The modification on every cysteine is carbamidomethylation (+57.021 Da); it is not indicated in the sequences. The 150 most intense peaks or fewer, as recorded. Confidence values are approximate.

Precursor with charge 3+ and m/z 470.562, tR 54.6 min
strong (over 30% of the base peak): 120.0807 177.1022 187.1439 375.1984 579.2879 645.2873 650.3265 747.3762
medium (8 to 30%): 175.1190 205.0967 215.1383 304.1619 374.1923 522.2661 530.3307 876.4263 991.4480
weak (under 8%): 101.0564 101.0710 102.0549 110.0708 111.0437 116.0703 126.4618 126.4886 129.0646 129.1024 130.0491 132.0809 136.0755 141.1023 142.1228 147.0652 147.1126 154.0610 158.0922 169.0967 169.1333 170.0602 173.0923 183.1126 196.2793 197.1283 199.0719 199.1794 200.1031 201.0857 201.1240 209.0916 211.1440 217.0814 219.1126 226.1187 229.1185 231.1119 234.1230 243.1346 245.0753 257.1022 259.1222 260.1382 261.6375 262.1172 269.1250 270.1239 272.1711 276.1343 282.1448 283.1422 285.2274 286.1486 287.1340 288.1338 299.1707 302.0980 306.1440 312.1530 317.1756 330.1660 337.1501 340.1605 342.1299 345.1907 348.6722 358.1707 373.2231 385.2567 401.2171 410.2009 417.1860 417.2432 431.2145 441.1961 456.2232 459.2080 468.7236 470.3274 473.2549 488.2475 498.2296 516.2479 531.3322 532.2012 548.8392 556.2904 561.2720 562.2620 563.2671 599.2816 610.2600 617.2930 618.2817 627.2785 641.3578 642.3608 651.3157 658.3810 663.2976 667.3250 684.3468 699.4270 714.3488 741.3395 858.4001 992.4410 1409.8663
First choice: GFTIDEPAGFAER, 0.99
Mods: none
Calculated mass: 1408.6623 Da
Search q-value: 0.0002
Source protein: Histidine kinase/HSP90-like ATPase domain-containing protein (SMACR_04445, A0A8S8ZWW4)
Residues: 654-666
Organism: Sordaria macrospora
Precursor neutral mass: 1408.664 Da
Order not shown by the fragments: G1-F2
Assignments: 579.2879 y5, 120.0807 imm(F), 177.1022 a2, 747.3762 y7, 375.1984 y3, 187.1439 internal-TI-CO, 645.2873 b6-H2O, 650.3265 y6, 991.4480 y9, 175.1190 y1, 205.0967 b2, 522.2661 y4, 374.1923 y7^2, 304.1619 y2, 876.4263 y8, 215.1383 internal-TI, 330.1660 internal-TID, 288.1338 b3-H2O, 516.2479 b5-H2O, 245.0753 internal-DE, 101.0710 internal-AG-CO, 141.1023 internal-PA-CO, 306.1440 b3, 358.1707 y3-NH3, 663.2976 b6, 229.1185 internal-ID, 169.0967 internal-PA, 102.0549 imm(E), 276.1343 internal-AGF, 158.0922 y1-NH3, 261.6375 y4^2, 201.0857 internal-AE, 562.2620 y5-NH3, 217.0814 internal-DE-CO, 342.1299 internal-DEP, 401.2171 b4-H2O, 459.2080 internal-TIDE, 226.1187 internal-PAG, 197.1283 internal-TI-H2O, 287.1340 y2-NH3, 312.1530 internal-TID-H2O, 561.2720 y5-H2O, 219.1126 internal-FA, 201.1240 internal-ID-CO, 129.0646 internal-AG, 173.0923 internal-AE-CO, 286.1486 y2-H2O, 563.2671 y5-NH3 M+1

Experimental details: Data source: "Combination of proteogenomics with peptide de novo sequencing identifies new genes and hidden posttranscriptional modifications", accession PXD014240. The biological source of the sample is Sordaria macrospora. Digest: trypsin.